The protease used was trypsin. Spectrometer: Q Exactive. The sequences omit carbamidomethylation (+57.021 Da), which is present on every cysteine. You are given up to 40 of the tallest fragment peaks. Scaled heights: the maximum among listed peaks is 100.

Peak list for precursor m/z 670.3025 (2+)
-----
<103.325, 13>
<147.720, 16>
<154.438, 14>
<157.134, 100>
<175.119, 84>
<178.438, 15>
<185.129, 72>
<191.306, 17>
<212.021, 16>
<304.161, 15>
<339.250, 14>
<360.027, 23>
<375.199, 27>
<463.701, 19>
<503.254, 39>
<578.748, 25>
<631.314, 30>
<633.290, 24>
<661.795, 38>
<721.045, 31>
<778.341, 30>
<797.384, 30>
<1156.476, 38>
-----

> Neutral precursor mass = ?
The neutral mass is 1338.590 Da, from (m/z − 1.00728) × 2.

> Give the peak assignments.
175.12,y1 +R
304.16,y2 +E
375.20,y3 +A
503.25,y4 +Q
631.31,y5 +Q
778.34,y6 +M(+15.99)
185.13,b2 +AL
157.13,a2
661.80,precursor-NH3 2+

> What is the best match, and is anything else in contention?
ALTEM(+15.99)M(+15.99)QQAER, very high, 99%

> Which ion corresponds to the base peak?
Ion a2 is the peak at m/z 157.134: the first 2 residues (AL), charge 1+, minus CO.

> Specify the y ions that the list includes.
y1, y2, y3, y4, y5 and y6.

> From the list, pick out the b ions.
b2.

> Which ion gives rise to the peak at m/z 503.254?
Ion y4 is the peak at m/z 503.254: the last 4 residues (QAER), charge 1+.